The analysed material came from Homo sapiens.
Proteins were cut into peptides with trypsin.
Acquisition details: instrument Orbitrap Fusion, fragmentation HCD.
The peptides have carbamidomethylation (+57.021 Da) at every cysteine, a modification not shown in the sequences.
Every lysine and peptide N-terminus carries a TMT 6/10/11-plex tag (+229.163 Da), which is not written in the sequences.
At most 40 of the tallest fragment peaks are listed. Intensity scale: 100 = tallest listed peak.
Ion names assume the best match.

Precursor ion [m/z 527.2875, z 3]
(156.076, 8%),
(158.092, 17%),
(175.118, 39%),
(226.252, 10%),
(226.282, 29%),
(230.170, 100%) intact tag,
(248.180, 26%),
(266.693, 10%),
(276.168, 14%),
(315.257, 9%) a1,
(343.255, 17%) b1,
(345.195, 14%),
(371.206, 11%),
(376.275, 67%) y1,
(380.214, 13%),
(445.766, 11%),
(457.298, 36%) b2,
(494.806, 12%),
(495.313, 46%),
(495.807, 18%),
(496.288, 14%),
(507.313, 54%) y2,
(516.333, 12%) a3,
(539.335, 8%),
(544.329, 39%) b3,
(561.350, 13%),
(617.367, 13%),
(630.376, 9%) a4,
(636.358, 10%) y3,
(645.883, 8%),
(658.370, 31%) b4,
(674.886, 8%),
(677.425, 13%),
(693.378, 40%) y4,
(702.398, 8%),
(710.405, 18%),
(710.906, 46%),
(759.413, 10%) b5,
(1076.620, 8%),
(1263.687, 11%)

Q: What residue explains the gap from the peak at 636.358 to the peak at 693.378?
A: Observed difference: 57.020. Matching residue: glycine (G). Residue mass: 57.021.

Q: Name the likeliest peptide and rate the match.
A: LNSNTQGEMK
How sure: 99%

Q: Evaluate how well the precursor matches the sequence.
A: The computed m/z is 527.2887; the error is therefore -2.2 ppm.